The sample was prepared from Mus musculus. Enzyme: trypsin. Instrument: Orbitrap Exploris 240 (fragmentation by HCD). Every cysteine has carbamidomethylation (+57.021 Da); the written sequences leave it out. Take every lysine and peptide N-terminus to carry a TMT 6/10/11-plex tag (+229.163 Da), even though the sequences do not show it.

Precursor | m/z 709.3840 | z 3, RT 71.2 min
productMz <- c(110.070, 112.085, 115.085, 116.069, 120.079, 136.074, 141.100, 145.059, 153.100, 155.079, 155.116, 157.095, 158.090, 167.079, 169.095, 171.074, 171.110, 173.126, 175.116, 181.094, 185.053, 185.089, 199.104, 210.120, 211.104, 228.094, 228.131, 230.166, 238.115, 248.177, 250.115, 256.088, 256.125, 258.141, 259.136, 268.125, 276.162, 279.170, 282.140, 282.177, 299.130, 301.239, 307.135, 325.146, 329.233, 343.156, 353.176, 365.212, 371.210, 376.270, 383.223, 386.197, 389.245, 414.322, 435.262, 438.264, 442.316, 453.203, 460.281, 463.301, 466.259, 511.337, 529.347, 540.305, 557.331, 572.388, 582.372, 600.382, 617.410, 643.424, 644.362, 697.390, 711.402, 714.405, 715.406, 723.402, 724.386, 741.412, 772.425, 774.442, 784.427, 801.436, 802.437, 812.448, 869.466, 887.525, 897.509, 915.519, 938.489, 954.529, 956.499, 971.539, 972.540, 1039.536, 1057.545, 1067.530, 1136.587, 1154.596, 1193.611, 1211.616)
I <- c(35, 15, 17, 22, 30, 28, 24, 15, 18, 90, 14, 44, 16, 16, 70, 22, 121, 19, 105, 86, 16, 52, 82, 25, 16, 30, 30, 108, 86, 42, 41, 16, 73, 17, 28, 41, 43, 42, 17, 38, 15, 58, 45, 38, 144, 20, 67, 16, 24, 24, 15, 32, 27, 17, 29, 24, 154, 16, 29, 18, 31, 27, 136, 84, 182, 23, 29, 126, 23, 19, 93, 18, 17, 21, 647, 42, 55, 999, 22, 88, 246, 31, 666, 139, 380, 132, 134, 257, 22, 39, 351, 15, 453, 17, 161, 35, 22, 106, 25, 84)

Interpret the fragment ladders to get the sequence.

Precursor m/z 709.3840, charge 3+, neutral mass 2125.130 Da.

y ions, from the C-terminus, starting at water plus a proton (19.018):
y1 175.116: +156.098 = R
y2 276.162: +101.046 = T
y3 389.245: +113.083 = L/I
y4 460.281: +71.036 = A
y5 557.331: +97.050 = P
y6 644.362: +87.031 = S
y7 741.412: +97.050 = P
y8 812.448: +71.036 = A
y9 869.466: +57.018 = G
y10 956.499: +87.033 = S
y11 1057.545: +101.046 = T
y12 1154.596: +97.051 = P
y13 1211.616: +57.020 = G
Final y -> MH+: 914.52 = a gap, not read here

The b ions, taken from the N-terminus, build up from a proton (1.007):
b1 329.233: +328.226 = V with the terminal +229.16
b2 442.316: +113.083 = L/I
b3 529.347: +87.031 = S
b4 600.382: +71.035 = A
b5 715.406: +115.024 = D
b6 802.437: +87.031 = S
b7 915.519: +113.082 = L/I
b8 972.540: +57.021 = G

So the match is VLSADSLGPTSGAPSPAITR, and its mass works out to 2125.158 Da. The mass differences alone cannot distinguish L from I.

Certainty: confident, 99%
Fragment ions: y7 = 741.412, b6 = 802.437, b5 = 715.406, b8 = 972.540, y9 = 869.466, y10 = 956.499, b7 = 915.519, b6-18 = 784.427, y5 = 557.331, y11 = 1057.545, b2 = 442.316, b1 = 329.233, y8 = 812.448, b3 = 529.347, b7-18 = 897.509, a7 = 887.525, b4 = 600.382, int LG = 171.110, whole tag = 230.166, y12 = 1154.596, y1 = 175.116, y6 = 644.362, int GP = 155.079, a6 = 774.442, int PT-18 = 181.094, int GPT-18 = 238.115, y13 = 1211.616, y5-17 = 540.305, int PT = 199.104, int GPT = 256.125, int AP = 169.095, int APSP = 353.176, a1 = 301.239, y7-17 = 724.386, int PS = 185.089, int PS-28 = 157.095, y2 = 276.162, y5(2+) = 279.170, y7-18 = 723.402, b8-18 = 954.529, int PAI = 282.177, int PSPAI = 466.259, y4 = 460.281, b4-18 = 582.372, y2-17 = 259.136, b3-18 = 511.337, y3 = 389.245, y13-18 = 1193.611, int AP-28 = 141.100, y7(2+) = 371.210, a4 = 572.388, y10-18 = 938.489, y12-18 = 1136.587, int GPTS = 343.156, b5-18 = 697.390, y11-18 = 1039.536, a2 = 414.322, int PSP = 282.140, int SLG = 258.141, y1-17 = 158.090, int PS-18 = 167.079, int PAIT = 383.223, immonium R-17 = 112.085, int SG = 145.059